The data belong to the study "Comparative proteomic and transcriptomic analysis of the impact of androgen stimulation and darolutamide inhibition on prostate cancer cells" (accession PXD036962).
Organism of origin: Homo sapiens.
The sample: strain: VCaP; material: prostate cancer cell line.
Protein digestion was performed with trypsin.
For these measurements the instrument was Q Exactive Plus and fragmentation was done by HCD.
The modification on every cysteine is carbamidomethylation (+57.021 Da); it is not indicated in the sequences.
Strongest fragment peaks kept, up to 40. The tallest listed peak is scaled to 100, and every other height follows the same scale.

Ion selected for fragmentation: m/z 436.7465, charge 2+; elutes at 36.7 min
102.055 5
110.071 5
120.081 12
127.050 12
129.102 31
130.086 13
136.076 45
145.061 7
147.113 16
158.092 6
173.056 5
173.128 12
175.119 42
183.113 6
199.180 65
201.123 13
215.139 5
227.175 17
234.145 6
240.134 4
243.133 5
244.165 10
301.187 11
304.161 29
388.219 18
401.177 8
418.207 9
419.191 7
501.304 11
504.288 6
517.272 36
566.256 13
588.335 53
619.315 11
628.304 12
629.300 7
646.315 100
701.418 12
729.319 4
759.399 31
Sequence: LLEVNER (98%)
Formula: C37H65N11O13 | Theoretical neutral mass: 871.4763 Da | Share of listed intensity explained: 51% | Bond coverage: 6 of 6 | Source protein: rRNA methyltransferase 2, mitochondrial (MRM2, Q9UI43) | Location: 60-66 | Observed mass: 871.478 Da | Residues whose order the peaks leave open: none
Fragment ions:
m/z 646.315: y5
m/z 199.180: a2
m/z 175.119: y1
m/z 517.272: y4
m/z 759.399: y6
m/z 304.161: y2
m/z 227.175: b2
m/z 628.304: y5-H2O
m/z 418.207: y3
m/z 401.177: y3-NH3
m/z 158.092: y1-NH3
m/z 215.139: internal LE-CO
m/z 102.055: immonium E
m/z 243.133: internal LE